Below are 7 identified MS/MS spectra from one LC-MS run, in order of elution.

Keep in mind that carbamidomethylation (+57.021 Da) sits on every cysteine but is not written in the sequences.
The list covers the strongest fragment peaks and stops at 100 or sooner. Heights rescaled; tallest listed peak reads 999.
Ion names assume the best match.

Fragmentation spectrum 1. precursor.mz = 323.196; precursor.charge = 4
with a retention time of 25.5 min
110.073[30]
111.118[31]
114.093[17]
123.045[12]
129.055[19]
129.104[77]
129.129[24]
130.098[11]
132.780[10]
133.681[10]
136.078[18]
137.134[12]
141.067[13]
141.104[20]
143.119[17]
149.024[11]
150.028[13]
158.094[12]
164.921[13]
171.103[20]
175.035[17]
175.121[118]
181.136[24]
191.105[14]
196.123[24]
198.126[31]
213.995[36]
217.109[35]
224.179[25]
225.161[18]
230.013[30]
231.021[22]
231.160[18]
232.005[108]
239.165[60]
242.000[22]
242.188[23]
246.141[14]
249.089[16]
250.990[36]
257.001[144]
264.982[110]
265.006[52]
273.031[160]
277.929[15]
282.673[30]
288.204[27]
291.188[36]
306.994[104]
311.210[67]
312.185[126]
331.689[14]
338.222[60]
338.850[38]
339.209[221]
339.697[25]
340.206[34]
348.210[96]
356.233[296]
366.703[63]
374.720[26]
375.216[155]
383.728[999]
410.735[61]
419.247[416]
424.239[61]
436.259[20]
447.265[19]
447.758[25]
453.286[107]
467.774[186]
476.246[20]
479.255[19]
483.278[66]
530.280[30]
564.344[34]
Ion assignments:
383.728: y6++
419.247: y7++
356.233: b3+
339.209: b3-NH3+
467.774: y8++
375.216: y6-NH3++
312.185: y8+++
175.121: y1+
453.286: b4+
348.210: y5++
410.735: y7-NH3++
338.222: b3-H2O+
291.188: y4++
564.344: y4-NH3+
282.673: y4-NH3++
110.073: imm(H)
288.204: y2+
224.179: b2-H2O+
339.697: y5-NH3++
242.188: b2+
436.259: b4-NH3+
479.255: internal ANHR
225.161: b2-NH3+
158.094: y1-NH3+
Sequence: KLNPAANHRLR
Match confidence: very strong, 99%
Residues the ladder does not order: K1-L2, H8-R9

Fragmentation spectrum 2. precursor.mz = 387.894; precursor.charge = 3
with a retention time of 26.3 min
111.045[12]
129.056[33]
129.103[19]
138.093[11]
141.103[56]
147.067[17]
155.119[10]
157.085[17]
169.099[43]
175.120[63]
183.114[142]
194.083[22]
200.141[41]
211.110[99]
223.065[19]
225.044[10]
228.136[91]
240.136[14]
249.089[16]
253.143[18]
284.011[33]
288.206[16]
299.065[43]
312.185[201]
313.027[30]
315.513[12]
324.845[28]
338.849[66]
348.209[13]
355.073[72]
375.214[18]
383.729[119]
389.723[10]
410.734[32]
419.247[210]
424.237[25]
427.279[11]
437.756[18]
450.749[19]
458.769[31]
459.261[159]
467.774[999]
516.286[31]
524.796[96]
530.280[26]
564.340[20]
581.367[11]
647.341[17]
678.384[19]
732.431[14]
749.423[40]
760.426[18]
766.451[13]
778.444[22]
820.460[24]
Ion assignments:
467.774: y8++
419.247: y7++
312.185: y8+++
459.261: y8-NH3++
383.729: y6++
211.110: b2-NH3+
524.796: y9++
228.136: b2+
175.120: y1+
141.103: internal PA-CO
169.099: internal PA
200.141: a2+
749.423: y6-NH3+
410.734: y7-NH3++
516.286: y9-NH3++
820.460: y7-NH3+
564.340: y4-NH3+
678.384: y5-NH3+
375.214: y6-NH3++
647.341: internal PAANHR
288.206: y2+
240.136: internal PAA
766.451: y6+
348.209: y5++
427.279: y3-NH3+
581.367: y4+
Sequence: LNPAANHRLR
Match confidence: very strong, 99%
Residues the ladder does not order: H7-R8

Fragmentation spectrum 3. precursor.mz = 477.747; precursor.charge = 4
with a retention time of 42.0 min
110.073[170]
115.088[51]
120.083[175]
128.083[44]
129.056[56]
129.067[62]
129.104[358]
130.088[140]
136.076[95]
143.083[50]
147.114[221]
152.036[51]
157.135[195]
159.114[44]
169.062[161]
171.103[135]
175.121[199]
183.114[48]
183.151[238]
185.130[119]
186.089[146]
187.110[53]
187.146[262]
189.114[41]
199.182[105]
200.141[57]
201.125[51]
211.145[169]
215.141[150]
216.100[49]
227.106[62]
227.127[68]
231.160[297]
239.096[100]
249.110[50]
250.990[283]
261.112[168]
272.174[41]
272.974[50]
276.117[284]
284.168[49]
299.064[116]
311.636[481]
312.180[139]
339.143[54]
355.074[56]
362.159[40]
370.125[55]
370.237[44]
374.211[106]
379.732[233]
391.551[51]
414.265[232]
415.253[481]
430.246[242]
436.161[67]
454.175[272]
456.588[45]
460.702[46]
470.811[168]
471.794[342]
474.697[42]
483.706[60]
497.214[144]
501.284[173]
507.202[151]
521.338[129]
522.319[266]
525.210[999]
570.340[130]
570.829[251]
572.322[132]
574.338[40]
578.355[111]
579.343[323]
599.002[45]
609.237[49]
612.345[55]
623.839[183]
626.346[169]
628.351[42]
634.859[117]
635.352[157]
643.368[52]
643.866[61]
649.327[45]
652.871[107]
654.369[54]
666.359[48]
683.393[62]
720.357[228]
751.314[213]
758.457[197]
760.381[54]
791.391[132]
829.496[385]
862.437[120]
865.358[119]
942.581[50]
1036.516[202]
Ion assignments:
525.210: b6+
311.636: b7++
415.253: y8++
829.496: y8+
129.104: y1-H2O+
471.794: y9++
579.343: y11++
454.175: b5+
522.319: y10++
187.146: internal TL-CO
570.829: y11-NH3++
379.732: y7++
147.114: y1+
751.314: b8+
758.457: y7+
157.135: internal LA-CO
110.073: imm(H)
635.352: y12-NH3++
507.202: b6-H2O+
215.141: internal TL
497.214: a6+
130.088: y1-NH3+
570.340: y11-H2O++
865.358: b9+
185.130: internal LA
634.859: y12-H2O++
436.161: b5-H2O+
227.106: internal PE
683.393: y13-H2O++
643.866: y12++
483.706: b10++
200.141: y2-H2O+
339.143: b4+
115.088: internal AA-CO
201.125: y2-NH3+
942.581: y9+
143.083: internal AA
216.100: internal NT
474.697: b10-H2O++
574.338: y5+
Sequence: GGSHDAPENTLAAIRQ[+0.9840]AAK
Match confidence: very strong, 99%
Residues the ladder does not order: G1-H4, A13-I14, R15-A18

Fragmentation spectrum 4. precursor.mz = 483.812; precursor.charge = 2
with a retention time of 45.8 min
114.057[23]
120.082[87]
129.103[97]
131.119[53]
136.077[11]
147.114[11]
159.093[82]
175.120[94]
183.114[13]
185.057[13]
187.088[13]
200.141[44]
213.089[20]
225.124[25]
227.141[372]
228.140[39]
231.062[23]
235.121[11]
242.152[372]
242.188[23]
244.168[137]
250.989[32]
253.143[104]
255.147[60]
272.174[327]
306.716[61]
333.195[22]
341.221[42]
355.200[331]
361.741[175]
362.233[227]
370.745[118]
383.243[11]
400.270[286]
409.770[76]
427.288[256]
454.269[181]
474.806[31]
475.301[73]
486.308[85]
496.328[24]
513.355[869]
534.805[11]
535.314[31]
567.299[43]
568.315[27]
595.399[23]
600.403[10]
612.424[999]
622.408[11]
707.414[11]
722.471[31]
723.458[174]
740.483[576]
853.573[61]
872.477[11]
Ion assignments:
612.424: y5+
513.355: y4+
740.483: y6+
227.141: b2+
242.152: internal LQ
355.200: b3+
272.174: y2+
400.270: y3+
427.288: y7++
362.233: y6-NH3++
454.269: b4+
723.458: y6-NH3+
370.745: y6++
175.120: y1+
475.301: parent-NH3++
306.716: y5++
853.573: y7+
255.147: y2-NH3+
341.221: internal LQV
474.806: parent-H2O++
496.328: y4-NH3+
595.399: y5-NH3+
242.188: internal LK
114.057: b1+
383.243: y3-NH3+
Sequence: [+42.0106]-ALQVLKPR
Match confidence: very strong, 99%
Residues the ladder does not order: none

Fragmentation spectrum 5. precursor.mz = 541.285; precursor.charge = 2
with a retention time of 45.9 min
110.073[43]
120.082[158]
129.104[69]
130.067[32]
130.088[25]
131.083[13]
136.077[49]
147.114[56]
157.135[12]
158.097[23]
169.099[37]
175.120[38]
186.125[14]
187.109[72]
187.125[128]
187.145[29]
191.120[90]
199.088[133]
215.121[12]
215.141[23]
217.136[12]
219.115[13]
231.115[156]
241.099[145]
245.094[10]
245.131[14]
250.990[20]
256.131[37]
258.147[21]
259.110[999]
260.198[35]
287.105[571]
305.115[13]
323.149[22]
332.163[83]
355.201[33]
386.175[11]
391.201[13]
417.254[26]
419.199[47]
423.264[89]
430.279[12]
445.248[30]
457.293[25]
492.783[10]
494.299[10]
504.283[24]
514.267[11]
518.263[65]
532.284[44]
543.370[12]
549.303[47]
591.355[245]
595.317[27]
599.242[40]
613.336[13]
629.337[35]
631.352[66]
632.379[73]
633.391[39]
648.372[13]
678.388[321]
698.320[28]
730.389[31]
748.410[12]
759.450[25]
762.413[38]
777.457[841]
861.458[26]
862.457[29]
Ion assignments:
777.457: y7+
287.105: b2-H2O+
678.388: y6+
591.355: y5+
120.082: imm(F)
423.264: y3+
332.163: internal PAY
187.109: internal VS
129.104: y1-H2O+
147.114: y1+
136.077: imm(Y)
419.199: internal SPAY
532.284: parent-H2O++
256.131: internal SPA
169.099: internal PA
260.198: y2+
355.201: internal VSPA
445.248: internal PAYL
130.088: y1-NH3+
759.450: y7-H2O+
305.115: b2+
386.175: b3-H2O+
494.299: y4+
Sequence: [+42.0106]-DFVSPAYLK
Match confidence: very strong, 99%
Residues the ladder does not order: D1-F2

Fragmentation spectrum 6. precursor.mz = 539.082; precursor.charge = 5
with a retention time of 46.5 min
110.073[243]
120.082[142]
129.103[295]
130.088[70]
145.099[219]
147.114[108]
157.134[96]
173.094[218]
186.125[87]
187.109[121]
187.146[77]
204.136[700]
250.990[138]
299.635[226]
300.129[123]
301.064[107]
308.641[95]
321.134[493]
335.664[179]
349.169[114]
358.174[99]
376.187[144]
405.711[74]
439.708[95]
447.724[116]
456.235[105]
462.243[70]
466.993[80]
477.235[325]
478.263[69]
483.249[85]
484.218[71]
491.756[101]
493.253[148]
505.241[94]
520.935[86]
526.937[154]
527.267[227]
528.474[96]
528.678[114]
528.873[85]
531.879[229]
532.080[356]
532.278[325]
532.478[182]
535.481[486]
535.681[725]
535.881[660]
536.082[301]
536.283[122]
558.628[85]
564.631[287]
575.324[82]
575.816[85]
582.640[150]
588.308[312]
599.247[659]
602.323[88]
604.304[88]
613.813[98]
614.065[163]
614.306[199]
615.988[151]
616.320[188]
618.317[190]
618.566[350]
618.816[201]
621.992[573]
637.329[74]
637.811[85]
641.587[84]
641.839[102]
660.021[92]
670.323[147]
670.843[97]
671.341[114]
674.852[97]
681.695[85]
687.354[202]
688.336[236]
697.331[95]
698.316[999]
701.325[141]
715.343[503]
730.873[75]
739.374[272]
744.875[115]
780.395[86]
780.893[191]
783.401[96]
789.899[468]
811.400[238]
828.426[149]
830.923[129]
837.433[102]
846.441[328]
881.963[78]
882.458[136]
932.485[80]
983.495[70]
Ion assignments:
698.316: b6-NH3+
535.681: parent-NH3^5
204.136: y2+
535.881: parent-NH3^5 iso1
599.247: b5-NH3+
621.992: y17+++
715.343: b6+
535.481: parent-H2O^5
789.899: y14++
846.441: y15++
477.235: y5+
588.308: y16+++
536.082: parent-NH3^5 iso2
129.103: y1-H2O+
564.631: y15+++
739.374: y13++
110.073: imm(H)
811.400: b7-NH3+
527.267: y14+++ iso1
299.635: b5-H2O++
145.099: internal TA-CO
173.094: internal TA
780.893: y14-H2O++
526.937: y14+++
828.426: b7+
493.253: y13+++
376.187: y4+
701.325: y7+
882.458: y16++ iso1
300.129: b5-NH3++
536.283: parent-NH3^5 iso3
187.109: y2-NH3+
671.341: y12++ iso1
349.169: b6-H2O++
147.114: y1+
456.235: b8-H2O++
837.433: y15-H2O++
491.756: b9-H2O++
358.174: b6++
670.843: y12++
308.641: b5++
697.331: b6-H2O+
186.125: y2-H2O+
932.485: y17++
881.963: y16++
405.711: b7-H2O++
484.218: b4-NH3+
983.495: b9-NH3+
130.088: y1-NH3+
Sequence: QTDRDVITALTHRPWSLSHTGDGK
Match confidence: very strong, 99%
Residues the ladder does not order: Q1-D5, R13-L17, S18-H19, G21-D22

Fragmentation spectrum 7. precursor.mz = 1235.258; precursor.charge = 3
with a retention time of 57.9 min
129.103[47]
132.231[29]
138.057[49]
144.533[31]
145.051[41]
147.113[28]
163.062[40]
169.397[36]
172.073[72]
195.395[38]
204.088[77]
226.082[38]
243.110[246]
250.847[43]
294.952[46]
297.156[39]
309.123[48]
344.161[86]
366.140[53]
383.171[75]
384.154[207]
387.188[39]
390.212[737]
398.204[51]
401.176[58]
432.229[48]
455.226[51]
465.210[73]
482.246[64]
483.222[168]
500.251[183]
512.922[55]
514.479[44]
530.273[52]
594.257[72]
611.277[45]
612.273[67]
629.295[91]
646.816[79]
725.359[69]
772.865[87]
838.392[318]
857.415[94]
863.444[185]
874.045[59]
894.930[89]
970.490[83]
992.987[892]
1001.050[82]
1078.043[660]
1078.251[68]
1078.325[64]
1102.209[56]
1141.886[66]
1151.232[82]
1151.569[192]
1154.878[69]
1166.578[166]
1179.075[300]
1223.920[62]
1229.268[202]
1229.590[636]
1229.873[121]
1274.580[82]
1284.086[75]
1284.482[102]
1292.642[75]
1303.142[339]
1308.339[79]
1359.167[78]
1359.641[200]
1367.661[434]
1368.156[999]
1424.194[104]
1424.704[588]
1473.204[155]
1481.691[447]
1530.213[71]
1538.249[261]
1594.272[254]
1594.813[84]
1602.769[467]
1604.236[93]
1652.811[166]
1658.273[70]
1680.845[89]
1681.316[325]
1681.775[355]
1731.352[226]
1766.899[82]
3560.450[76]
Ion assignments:
1368.156: y25++ iso1
992.987: y18++
390.212: y4+
1078.043: y20++
1229.590: y23++
1602.769: y29++
1481.691: y27++
1367.661: y25++
1303.142: y24++
838.392: y15++
1179.075: y22++
1538.249: y28++
1594.272: y29-NH3++
243.110: b3+
1731.352: y32++
384.154: b5-NH3+
1229.268: parent-H2O+++
863.444: y8+
500.251: b6+
483.222: b6-NH3+
1473.204: y27-NH3++
1424.194: y26++
857.415: b9+
629.295: b7+
894.930: y16++
1680.845: y31++
772.865: y14++
344.161: b4+
970.490: b10+
646.816: y12++
1359.167: y25-NH3++
383.171: b5-H2O+
1292.642: y12+
172.073: b2+
725.359: b8-NH3+
612.273: b7-NH3+
482.246: b6-H2O+
401.176: b5+
530.273: y10-H2O++
432.229: y8++
611.277: b7-H2O+
387.188: internal TGVE
226.082: b3-NH3+
Sequence: NGATGVELDIEFTSDGIPVLMHDNTVDRTTDGTGR
Match confidence: very strong, 99%
Residues the ladder does not order: N1-G2, S14-D15, G16-I17, P18-V19, H22-D23, N24-D27, R28-D31, G32-R35

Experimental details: Material from Homo sapiens was analysed. Proteins were subjected to digestion with trypsin. Fragmentation technique: HCD.